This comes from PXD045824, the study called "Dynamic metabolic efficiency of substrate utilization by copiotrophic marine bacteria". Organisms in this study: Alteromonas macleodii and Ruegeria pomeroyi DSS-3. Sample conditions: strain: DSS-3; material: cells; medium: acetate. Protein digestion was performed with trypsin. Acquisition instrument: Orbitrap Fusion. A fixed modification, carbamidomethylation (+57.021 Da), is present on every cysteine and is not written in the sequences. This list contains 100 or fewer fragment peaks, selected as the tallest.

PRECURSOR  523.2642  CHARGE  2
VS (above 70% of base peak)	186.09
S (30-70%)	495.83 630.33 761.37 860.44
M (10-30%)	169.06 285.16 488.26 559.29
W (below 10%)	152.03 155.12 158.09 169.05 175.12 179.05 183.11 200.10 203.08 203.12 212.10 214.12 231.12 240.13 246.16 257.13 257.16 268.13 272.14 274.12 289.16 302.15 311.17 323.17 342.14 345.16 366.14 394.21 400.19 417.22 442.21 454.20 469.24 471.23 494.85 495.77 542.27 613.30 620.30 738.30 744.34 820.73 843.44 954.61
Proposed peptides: {"GQVMAAAQNR": 0.99}
Modified residues: none
Error: +0.4 ppm
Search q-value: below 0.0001
Protein match: Lipoprotein releasing system transmembrane protein LolE (lolE, Q5LUD1)
Location: 134-143
Fragment ions: 186.09 = b2+ | 761.37 = y7+ | 630.33 = y6+ | 860.44 = y8+ | 169.06 = b2-NH3+ | 559.29 = y5+ | 285.16 = b3+ | 488.26 = y4+ | 175.12 = y1+ | 203.12 = internal-VM-CO | 417.22 = y3+ | 231.12 = internal-VM | 289.16 = y2+ | 158.09 = a2+ | 203.08 = internal-MA | 272.14 = y2-NH3+ | 471.23 = y4-NH3+ | 268.13 = b3-NH3+ | 302.15 = internal-VMA | 744.34 = y7-NH3+ | 613.30 = y6-NH3+ | 274.12 = internal-MAA | 200.10 = internal-AQ | 345.16 = internal-MAAA | 400.19 = y3-NH3+ | 542.27 = y5-NH3+ | 257.16 = a3+ | 214.12 = internal-AAA